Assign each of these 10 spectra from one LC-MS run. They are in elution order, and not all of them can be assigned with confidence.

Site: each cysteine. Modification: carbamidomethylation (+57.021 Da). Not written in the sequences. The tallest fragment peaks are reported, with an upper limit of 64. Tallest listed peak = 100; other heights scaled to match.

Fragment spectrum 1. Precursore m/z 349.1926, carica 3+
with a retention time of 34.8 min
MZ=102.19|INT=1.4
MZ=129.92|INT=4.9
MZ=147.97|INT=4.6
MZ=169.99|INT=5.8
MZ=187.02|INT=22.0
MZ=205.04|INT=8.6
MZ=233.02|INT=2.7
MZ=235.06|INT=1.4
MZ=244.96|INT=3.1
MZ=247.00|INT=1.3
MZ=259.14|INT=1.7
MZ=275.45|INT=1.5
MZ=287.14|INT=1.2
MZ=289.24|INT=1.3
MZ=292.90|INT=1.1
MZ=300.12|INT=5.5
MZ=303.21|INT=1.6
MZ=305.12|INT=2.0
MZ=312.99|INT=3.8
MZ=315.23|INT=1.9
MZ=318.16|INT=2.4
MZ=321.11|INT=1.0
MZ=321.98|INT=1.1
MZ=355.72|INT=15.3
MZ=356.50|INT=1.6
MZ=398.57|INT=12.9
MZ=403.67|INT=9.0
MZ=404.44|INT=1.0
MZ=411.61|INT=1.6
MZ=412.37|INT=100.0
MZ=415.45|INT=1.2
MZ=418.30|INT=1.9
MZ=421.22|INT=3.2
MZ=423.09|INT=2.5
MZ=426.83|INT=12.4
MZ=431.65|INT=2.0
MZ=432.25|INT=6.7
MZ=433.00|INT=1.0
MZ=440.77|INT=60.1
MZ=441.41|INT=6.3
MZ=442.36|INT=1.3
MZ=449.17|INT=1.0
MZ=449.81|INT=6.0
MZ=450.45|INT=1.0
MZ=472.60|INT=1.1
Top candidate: ESRKQVLGE, probability 90%
Fragment ions: [(412.37, "b(7)-H2O++"), (440.77, "b(8)-H2O++"), (187.02, "b(3)++ or y(2)-H2O+"), (355.72, "b(6)-H2O++"), (205.04, "y(2)+"), (129.92, "y(1)-H2O+"), (147.97, "y(1)+"), (421.22, "b(7)++"), (318.16, "y(3)+")]

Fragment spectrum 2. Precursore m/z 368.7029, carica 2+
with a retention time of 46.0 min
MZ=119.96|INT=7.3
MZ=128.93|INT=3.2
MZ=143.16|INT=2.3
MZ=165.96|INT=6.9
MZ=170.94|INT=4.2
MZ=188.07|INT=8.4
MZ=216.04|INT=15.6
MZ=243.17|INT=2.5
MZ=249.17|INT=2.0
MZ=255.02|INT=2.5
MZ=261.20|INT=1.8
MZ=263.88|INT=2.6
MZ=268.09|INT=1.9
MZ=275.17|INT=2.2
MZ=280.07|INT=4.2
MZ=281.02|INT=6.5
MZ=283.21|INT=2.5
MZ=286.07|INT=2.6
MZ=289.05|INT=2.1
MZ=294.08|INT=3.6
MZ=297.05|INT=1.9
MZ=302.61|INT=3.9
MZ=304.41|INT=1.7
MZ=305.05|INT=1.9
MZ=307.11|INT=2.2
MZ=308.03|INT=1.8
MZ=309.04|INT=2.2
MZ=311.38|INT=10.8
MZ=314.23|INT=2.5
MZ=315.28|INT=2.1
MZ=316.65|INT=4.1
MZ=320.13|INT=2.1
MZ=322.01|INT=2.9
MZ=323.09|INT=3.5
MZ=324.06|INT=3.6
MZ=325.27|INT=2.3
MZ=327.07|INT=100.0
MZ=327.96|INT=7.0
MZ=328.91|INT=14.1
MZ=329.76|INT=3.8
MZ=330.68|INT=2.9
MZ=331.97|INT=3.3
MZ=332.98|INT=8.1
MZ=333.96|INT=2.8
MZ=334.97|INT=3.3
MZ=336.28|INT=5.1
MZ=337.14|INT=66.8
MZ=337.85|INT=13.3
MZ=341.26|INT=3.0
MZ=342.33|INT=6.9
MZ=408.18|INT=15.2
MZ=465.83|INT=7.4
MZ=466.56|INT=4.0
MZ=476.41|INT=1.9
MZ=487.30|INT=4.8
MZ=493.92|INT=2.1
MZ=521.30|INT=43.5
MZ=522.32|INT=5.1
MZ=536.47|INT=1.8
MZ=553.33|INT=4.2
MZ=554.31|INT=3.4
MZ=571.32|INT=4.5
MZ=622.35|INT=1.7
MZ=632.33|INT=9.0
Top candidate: not identified

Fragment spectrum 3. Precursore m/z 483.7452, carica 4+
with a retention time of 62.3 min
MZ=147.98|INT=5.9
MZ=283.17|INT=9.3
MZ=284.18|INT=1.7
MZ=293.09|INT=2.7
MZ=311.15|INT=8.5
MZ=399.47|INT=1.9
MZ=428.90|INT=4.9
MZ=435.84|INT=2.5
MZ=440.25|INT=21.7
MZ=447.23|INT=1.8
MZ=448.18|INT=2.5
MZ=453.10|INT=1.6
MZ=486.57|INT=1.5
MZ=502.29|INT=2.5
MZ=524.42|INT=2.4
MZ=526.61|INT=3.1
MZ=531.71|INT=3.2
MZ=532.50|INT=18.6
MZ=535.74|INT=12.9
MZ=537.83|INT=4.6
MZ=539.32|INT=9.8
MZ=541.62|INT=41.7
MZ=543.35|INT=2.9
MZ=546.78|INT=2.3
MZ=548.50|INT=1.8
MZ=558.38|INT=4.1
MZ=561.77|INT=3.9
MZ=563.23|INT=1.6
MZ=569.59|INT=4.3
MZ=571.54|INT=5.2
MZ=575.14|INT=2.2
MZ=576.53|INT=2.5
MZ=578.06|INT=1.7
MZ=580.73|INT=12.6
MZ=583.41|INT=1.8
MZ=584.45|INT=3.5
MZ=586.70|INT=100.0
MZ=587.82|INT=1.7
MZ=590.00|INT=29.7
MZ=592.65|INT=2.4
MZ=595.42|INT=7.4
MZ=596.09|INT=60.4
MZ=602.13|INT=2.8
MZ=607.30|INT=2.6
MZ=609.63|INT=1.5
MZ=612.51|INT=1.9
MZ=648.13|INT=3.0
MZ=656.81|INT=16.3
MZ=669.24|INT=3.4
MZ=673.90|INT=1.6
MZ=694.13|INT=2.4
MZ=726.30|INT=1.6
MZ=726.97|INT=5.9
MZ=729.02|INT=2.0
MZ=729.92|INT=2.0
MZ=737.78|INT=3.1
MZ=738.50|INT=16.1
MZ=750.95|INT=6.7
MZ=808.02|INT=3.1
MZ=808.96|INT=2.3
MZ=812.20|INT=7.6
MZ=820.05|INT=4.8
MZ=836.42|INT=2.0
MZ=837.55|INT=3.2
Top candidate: FYQSRADRAKLDGLYE, probability 95%
Fragment ions: [(596.09, "y(5)+"), (541.62, "y(14)+++ or b(14)+++"), (532.50, "y(9)++"), (738.50, "y(13)-H2O++"), (539.32, "b(9)-H2O++"), (283.17, "a(2)+"), (311.15, "y(2)+ or b(2)+"), (147.98, "y(1)+"), (837.55, "y(7)+")]

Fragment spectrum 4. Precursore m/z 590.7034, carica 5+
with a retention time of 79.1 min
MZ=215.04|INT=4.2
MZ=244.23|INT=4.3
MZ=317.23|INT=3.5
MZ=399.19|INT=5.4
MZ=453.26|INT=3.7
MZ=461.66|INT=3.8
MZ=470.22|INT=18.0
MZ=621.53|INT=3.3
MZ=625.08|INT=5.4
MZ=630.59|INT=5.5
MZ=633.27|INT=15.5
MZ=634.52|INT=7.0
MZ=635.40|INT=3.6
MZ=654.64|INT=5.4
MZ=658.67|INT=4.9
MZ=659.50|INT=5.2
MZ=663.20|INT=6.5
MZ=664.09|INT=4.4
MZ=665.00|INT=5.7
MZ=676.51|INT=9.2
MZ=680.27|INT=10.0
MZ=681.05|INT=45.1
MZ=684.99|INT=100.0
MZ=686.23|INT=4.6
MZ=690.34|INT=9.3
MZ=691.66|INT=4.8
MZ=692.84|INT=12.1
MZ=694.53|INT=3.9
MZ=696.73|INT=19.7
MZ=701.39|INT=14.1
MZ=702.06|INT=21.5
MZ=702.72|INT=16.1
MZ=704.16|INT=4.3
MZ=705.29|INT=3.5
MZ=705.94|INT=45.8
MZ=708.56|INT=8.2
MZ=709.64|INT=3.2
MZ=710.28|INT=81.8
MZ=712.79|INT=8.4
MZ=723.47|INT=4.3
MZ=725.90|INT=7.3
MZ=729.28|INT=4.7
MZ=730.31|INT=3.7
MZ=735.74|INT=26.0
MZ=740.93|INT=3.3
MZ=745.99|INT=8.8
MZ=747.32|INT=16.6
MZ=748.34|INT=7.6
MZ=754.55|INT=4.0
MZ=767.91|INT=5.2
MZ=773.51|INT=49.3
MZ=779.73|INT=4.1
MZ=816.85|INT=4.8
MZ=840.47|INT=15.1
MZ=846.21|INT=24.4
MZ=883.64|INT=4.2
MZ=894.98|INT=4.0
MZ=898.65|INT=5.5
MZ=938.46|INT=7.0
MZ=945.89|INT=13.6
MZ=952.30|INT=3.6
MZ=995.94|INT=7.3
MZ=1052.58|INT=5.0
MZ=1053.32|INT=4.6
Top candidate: ITSLSLVKDQNDKPRGFGFVNYANHE, probability 98%
Fragment ions: [(705.94, "y(12)++"), (846.21, "y(7)+ or y(22)+++"), (702.06, "b(19)+++"), (470.22, "y(4)+"), (747.32, "y(6)+"), (633.27, "y(5)+"), (748.34, "y(6)+ isotope"), (399.19, "y(3)+"), (1052.58, "b(19)++"), (215.04, "b(2)+"), (754.55, "y(13)++")]

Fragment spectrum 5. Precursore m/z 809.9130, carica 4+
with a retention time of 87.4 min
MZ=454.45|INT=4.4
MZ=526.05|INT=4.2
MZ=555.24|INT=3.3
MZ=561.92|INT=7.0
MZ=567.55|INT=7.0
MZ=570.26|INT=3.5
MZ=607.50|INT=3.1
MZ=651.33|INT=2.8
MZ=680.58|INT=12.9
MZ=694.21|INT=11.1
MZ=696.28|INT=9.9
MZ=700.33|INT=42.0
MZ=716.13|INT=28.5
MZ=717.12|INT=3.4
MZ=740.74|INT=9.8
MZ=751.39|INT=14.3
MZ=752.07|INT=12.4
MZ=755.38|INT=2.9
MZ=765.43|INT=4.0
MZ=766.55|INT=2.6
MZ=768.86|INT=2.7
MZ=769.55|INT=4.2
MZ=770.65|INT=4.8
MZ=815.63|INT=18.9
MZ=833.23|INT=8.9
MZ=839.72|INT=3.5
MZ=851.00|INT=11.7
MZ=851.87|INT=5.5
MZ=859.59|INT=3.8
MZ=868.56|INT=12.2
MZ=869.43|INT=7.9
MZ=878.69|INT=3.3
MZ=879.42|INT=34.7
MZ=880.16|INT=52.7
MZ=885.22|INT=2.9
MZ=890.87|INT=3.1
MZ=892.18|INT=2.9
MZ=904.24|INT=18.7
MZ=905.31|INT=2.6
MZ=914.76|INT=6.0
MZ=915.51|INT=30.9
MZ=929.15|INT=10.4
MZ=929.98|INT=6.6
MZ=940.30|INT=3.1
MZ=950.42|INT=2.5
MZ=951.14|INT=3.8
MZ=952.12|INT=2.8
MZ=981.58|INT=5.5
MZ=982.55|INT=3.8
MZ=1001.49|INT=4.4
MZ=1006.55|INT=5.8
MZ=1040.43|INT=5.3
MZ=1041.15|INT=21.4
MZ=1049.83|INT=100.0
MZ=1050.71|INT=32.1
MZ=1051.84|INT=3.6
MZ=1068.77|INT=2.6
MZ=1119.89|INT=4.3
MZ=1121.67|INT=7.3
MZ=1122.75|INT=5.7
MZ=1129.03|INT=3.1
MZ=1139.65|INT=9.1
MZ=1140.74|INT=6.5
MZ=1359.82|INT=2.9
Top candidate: no confident match

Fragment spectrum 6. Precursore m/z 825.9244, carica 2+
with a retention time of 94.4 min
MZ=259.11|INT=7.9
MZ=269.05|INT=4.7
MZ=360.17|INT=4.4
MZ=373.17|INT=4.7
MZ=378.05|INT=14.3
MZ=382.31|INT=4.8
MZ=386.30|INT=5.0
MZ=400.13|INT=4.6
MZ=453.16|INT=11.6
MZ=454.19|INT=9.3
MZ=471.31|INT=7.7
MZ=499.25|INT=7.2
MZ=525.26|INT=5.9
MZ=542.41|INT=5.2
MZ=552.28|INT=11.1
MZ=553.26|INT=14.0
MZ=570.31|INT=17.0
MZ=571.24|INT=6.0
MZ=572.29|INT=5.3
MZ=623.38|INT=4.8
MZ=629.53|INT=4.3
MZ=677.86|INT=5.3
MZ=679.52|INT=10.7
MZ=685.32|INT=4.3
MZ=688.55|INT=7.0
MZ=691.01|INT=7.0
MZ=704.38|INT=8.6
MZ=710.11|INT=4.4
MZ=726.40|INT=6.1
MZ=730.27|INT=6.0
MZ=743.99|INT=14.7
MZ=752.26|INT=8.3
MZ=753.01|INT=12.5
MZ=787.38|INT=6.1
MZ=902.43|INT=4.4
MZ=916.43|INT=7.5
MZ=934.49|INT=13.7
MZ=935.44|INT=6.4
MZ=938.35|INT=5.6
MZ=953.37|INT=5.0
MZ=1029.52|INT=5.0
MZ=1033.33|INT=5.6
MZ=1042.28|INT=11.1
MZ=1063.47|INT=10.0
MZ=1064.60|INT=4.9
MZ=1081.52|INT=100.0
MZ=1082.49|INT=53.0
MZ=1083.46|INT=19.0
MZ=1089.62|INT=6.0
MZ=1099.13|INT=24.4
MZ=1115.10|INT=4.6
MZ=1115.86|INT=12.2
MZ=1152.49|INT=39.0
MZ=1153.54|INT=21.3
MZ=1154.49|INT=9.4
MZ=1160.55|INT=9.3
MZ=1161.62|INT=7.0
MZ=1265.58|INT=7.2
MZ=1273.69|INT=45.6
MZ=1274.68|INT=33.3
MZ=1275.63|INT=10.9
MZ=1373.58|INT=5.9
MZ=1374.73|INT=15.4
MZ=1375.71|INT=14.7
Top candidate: no reliable match

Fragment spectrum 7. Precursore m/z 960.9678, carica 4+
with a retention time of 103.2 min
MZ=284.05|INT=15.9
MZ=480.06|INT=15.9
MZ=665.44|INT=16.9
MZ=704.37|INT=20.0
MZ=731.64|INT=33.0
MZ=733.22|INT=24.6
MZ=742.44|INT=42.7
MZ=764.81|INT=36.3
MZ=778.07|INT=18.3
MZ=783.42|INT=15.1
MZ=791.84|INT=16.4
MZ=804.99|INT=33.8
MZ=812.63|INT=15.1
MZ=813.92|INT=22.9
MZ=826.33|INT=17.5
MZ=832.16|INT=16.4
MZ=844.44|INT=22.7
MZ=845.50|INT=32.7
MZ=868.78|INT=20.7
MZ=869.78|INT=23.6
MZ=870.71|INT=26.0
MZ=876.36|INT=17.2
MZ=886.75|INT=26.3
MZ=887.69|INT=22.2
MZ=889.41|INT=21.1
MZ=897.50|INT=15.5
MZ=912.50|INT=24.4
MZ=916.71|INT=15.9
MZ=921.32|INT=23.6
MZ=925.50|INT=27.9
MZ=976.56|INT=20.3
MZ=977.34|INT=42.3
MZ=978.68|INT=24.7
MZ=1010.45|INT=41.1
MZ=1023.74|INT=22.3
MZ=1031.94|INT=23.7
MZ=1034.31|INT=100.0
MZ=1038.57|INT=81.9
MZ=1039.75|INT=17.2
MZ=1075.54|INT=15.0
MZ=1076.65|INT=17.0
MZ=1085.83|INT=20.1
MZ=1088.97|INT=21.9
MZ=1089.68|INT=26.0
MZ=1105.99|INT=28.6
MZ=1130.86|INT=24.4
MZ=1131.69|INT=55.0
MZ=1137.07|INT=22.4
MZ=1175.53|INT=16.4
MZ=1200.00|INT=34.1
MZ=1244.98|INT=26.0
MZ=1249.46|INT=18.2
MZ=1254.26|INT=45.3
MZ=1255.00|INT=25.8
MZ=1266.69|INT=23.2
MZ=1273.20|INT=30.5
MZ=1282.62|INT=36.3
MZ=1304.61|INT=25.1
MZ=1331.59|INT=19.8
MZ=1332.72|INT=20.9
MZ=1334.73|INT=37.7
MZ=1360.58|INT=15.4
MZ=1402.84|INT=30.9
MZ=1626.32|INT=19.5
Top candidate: no reliable match

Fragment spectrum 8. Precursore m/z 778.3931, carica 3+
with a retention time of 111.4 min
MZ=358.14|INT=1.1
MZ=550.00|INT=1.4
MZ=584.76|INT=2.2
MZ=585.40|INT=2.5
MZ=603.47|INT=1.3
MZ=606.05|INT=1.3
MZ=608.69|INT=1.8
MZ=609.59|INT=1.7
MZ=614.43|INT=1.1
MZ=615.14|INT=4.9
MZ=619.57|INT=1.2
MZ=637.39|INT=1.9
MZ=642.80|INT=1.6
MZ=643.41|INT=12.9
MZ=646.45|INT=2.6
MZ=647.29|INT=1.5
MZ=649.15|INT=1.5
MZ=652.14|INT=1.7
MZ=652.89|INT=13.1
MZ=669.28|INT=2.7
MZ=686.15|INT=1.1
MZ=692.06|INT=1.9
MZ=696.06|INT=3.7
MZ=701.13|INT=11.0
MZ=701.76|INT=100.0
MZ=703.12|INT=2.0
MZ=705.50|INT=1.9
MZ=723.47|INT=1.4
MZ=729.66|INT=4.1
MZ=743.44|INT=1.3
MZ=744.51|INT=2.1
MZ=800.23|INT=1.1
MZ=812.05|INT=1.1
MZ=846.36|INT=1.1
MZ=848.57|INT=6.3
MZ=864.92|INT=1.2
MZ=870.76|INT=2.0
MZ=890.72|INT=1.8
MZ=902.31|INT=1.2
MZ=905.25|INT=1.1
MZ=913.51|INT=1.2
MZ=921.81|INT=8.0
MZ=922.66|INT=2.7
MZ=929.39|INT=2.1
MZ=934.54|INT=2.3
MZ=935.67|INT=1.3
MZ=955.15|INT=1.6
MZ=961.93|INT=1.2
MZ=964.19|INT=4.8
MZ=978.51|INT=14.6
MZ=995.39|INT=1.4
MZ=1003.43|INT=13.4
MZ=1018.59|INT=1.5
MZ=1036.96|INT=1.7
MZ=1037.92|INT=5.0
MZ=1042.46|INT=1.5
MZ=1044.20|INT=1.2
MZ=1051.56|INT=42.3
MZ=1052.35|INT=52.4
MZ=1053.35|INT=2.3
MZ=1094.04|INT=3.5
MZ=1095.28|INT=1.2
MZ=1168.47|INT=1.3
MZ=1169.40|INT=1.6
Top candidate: CAPPQTCSRLLDKLVGEFIE, probability 90%
Fragment ions: [(701.76, "y(18)+++"), (1051.56, "y(18)++"), (1003.43, "y(17)++"), (669.28, "y(17)+++"), (934.54, "y(8)+"), (935.67, "y(8)+ isotope")]

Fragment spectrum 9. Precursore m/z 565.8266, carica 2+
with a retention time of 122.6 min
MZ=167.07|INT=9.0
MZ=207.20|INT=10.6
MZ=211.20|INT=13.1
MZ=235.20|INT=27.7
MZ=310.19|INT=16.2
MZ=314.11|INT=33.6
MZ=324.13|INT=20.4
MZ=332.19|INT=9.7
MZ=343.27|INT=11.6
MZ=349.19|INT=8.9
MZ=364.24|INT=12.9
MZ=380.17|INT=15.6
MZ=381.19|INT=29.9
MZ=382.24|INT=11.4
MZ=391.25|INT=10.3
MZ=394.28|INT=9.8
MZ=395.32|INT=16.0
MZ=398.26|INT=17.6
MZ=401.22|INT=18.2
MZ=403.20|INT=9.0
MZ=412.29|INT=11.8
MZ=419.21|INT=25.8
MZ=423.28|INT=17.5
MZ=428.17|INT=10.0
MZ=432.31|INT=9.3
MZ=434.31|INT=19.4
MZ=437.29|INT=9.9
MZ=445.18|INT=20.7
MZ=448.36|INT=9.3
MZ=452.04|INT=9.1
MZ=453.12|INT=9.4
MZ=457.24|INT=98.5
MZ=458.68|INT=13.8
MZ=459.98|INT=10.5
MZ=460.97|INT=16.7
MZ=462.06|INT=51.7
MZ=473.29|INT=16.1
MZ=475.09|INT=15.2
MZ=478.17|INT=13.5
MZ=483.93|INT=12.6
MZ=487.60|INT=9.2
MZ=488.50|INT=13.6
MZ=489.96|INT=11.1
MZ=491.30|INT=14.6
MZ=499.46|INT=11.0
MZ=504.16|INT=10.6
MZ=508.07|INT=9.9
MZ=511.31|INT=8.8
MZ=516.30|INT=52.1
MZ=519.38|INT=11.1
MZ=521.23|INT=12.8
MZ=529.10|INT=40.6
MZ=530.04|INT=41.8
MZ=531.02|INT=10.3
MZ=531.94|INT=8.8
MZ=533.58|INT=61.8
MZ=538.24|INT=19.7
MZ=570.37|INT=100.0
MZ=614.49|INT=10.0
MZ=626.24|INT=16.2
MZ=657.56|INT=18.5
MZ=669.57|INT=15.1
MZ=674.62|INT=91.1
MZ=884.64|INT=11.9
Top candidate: AYNLVLPIVE, probability 95%
Fragment ions: [(570.37, "y(5)+"), (457.24, "y(4)+"), (674.62, "b(6)+"), (462.06, "b(4)+"), (235.20, "b(2)+"), (445.18, "b(4)-NH3+"), (434.31, "a(4)+"), (669.57, "y(6)+"), (884.64, "b(8)+"), (207.20, "a(2)+"), (332.19, "b(3)-NH3+"), (349.19, "b(3)+")]

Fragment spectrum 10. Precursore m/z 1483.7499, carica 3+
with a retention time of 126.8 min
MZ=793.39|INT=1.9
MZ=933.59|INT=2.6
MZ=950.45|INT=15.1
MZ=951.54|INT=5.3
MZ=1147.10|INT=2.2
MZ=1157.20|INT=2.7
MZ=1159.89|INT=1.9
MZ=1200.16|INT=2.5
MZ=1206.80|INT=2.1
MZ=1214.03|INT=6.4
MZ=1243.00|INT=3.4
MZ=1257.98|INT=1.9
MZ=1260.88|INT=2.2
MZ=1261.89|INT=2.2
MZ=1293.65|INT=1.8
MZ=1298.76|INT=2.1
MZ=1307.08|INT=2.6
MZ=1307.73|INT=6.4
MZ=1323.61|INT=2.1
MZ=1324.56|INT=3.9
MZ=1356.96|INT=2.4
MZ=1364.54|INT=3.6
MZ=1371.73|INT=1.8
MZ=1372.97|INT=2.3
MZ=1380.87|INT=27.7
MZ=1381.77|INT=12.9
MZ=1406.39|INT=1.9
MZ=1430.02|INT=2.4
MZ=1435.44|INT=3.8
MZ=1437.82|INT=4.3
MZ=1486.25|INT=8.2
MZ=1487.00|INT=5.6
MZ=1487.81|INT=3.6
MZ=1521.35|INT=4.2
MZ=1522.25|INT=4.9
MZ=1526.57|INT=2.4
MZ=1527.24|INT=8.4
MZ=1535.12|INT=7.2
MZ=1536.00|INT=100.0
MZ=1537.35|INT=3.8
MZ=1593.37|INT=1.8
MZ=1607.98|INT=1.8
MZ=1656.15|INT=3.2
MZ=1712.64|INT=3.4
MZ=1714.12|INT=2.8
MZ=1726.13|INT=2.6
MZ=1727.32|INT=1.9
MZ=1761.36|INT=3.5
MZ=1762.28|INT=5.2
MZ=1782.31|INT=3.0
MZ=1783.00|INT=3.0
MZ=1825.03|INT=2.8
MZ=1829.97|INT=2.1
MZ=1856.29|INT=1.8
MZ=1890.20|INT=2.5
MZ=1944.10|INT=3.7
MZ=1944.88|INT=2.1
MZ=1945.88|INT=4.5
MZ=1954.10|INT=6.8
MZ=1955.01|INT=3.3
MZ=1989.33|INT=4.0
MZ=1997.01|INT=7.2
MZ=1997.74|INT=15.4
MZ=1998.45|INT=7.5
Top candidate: no confident match

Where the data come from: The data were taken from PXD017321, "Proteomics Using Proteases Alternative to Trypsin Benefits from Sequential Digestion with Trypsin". Taxonomy: Schizosaccharomyces pombe OY26. Sample details: strain: oy26; material: whole cell lysate; extract: in-gel digest with GluC. Digest: Glu-C. Spectra were acquired by CID fragmentation; the instrument was LTQ Orbitrap Elite. Fragment masses are of low resolution, good to about 0.5 m/z.